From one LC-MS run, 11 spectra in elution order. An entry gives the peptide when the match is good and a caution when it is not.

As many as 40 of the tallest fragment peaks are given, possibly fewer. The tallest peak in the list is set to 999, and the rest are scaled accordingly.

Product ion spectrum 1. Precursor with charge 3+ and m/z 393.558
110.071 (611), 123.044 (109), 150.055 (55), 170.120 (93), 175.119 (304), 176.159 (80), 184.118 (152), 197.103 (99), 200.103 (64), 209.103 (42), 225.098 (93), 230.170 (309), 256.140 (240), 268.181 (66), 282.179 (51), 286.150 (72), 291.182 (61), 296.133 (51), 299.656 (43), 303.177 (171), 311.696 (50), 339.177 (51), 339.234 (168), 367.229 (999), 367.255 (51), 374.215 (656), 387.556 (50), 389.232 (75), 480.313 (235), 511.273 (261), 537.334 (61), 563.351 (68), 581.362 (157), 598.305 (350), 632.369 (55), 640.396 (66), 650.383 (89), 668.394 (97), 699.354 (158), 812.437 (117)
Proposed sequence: [TMT6plex]-HLTSHAQR [0.99]
Matched intensity: 89%
Assignments:
175.12  y1
303.18  y2
374.22  y3
511.27  y4
256.14  y4²⁺
598.31  y5
299.66  y5²⁺
699.35  y6
812.44  y7
367.23  b1
184.12  b1²⁺
480.31  b2
581.36  b3
291.18  b3²⁺
668.39  b4
286.15  y2-NH3
563.35  b3-H2O
282.18  b3-H2O²⁺
650.38  b4-H2O
339.23  a1
640.40  a4
387.56  precursor-H2O³⁺
197.10  internal SH-CO
200.10  internal AQ
209.10  internal HA
225.10  internal SH
296.13  internal SHA
110.07  immonium H
230.17  intact tag

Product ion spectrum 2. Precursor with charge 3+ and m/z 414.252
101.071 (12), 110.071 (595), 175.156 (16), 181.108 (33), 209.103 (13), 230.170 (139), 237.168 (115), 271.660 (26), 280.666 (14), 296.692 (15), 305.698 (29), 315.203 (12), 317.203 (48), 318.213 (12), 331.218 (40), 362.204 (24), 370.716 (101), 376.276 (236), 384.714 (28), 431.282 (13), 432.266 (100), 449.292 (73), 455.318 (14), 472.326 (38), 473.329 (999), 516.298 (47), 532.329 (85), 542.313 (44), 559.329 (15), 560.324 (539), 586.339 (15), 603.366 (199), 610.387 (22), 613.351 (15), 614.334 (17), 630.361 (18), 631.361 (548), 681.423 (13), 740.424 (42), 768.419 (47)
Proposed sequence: [TMT6plex]-TTQAHPK[TMT6plex] [0.99]
Matched intensity: 89%
Assignments:
376.28  y1
473.33  y2
237.17  y2²⁺
610.39  y3
305.70  y3²⁺
681.42  y4
331.22  b1
432.27  b2
560.32  b3
631.36  b4
768.42  b5
384.71  b5²⁺
455.32  y2-H2O
542.31  b3-H2O
613.35  b4-H2O
614.33  b4-NH3
532.33  a3
603.37  a4
740.42  a5
181.11  internal AH-CO
209.10  internal AH
101.07  immonium Q
110.07  immonium H
230.17  intact tag

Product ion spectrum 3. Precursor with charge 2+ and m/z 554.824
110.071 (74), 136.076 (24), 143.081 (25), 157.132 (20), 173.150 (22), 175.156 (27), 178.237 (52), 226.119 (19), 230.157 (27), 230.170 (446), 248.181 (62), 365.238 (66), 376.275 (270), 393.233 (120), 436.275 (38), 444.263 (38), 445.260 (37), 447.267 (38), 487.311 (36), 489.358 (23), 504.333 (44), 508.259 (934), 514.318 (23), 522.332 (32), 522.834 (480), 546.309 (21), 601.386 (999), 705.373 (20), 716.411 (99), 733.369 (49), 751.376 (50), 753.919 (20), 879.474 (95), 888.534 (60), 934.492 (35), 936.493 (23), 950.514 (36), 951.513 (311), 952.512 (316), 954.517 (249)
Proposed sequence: no peptide assigned

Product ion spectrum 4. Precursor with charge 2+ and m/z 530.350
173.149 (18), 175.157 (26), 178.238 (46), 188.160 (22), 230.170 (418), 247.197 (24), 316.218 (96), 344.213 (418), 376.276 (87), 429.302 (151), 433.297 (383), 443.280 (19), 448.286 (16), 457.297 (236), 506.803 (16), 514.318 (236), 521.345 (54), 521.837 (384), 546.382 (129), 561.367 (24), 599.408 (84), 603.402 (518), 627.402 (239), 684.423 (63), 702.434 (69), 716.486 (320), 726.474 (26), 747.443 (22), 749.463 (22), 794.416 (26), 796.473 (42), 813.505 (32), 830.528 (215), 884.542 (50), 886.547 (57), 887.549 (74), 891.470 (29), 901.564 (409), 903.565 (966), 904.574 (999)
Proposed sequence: unidentified

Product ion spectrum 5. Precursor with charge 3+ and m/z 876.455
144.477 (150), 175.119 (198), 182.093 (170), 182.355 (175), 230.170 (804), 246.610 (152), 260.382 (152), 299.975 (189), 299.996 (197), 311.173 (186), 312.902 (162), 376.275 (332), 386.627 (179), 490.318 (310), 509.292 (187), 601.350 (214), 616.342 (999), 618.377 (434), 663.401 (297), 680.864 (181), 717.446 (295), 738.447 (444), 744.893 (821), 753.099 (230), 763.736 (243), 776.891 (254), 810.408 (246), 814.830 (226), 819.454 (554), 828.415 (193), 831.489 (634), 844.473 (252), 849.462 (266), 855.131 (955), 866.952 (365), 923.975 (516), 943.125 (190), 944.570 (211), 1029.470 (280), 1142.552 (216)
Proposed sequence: unassigned

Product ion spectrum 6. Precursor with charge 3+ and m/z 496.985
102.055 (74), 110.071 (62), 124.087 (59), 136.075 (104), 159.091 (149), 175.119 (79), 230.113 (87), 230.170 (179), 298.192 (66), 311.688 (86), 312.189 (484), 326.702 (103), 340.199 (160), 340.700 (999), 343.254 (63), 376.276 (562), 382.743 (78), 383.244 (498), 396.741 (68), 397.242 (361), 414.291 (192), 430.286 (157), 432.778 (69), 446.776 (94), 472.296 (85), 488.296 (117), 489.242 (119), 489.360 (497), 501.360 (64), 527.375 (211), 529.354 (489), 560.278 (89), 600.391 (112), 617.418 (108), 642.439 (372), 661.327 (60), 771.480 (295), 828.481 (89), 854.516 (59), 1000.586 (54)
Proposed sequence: [TMT6plex]-VTVLETQLK[TMT6plex] [0.99]
Matched intensity: 40%
Assignments:
376.28  y1
489.36  y2
617.42  y3
430.29  b2
529.35  b3
642.44  b4
771.48  b5
1000.59  b7
600.39  y3-NH3
854.52  b6-H2O
501.36  a3
102.06  immonium E
230.17  intact tag

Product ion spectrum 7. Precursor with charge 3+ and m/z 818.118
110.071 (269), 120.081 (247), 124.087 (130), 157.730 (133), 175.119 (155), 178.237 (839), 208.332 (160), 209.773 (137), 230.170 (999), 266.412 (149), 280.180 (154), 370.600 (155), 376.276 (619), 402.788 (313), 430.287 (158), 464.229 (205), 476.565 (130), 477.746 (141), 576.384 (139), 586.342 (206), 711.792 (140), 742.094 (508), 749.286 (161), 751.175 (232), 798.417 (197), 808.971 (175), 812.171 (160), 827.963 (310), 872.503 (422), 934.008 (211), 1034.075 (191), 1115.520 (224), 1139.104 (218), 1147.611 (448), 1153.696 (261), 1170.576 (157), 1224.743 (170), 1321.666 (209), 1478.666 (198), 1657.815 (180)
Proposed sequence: unknown

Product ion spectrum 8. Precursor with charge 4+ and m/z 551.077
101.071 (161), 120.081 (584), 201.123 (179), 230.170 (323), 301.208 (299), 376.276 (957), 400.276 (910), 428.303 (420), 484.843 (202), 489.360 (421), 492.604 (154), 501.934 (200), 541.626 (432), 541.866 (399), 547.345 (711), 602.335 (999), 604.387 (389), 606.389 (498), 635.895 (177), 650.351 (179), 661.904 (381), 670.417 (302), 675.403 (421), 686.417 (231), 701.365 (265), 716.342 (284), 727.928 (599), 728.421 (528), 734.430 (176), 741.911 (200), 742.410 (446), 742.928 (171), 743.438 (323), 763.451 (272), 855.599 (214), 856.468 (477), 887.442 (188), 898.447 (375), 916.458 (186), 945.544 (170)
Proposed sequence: not identified

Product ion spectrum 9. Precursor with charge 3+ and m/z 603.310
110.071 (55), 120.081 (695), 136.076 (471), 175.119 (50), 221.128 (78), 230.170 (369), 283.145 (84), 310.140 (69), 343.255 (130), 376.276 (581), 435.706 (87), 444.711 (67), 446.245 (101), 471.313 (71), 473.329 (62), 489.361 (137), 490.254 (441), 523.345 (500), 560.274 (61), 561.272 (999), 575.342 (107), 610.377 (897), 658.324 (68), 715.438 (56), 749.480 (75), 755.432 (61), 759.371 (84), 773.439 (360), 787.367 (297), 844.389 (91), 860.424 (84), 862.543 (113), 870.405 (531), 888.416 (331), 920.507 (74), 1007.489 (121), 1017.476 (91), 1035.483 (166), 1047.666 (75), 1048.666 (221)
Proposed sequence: [TMT6plex]-TDDPETFYSFK[TMT6plex] [0.99]
Matched intensity: 76%
Assignments:
376.28  y1
523.35  y2
610.38  y3
773.44  y4
920.51  y5
446.25  b2
561.27  b3
658.32  b4
787.37  b5
888.42  b6
1035.48  b7
755.43  y4-H2O
870.41  b6-H2O
1017.48  b7-H2O
759.37  a5
860.42  a6
1007.49  a7
120.08  immonium F
136.08  immonium Y
230.17  intact tag

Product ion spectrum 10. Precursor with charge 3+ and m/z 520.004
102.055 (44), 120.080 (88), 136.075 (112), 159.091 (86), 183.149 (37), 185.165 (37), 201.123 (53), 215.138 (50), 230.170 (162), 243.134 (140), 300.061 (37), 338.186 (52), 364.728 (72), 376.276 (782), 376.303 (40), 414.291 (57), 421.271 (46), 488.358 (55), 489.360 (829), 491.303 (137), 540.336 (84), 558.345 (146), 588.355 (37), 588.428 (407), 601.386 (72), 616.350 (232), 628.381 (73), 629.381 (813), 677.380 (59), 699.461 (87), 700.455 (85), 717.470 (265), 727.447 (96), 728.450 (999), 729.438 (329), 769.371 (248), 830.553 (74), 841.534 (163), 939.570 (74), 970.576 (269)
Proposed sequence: unknown

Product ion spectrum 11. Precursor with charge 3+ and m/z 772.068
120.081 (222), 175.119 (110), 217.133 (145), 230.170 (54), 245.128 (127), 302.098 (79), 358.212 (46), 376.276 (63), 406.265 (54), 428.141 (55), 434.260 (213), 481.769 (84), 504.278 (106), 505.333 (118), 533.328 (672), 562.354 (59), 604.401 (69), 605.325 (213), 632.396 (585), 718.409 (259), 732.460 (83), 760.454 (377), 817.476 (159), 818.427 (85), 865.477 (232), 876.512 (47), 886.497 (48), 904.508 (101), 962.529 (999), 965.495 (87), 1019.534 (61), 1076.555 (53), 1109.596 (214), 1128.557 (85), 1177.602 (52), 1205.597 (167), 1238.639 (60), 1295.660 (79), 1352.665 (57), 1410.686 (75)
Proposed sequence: not identified

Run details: The sample is from Felis catus. Sample conditions: material: kidney medulla. The proteins underwent trypsin digestion. The instrument in this experiment was Orbitrap Fusion Lumos.